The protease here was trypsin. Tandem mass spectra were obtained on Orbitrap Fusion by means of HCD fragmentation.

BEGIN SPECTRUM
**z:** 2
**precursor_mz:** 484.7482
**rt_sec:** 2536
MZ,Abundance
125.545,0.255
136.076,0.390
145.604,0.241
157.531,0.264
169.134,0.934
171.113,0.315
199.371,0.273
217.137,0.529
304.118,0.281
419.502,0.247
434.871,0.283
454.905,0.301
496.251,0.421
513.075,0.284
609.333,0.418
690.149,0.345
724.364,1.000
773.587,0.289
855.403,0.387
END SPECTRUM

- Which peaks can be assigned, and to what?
  496.25 y4 | 609.33 y5 | 724.36 y6 | 855.40 y7 | 217.14 a2 | 171.11 internal LG | 136.08 imm Y

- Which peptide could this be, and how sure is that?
  LMDLGTYR
Probability: 99%

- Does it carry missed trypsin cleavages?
  Count: 0.

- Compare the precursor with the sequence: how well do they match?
  The m/z calculates to 484.7471, so the error is +2.2 ppm.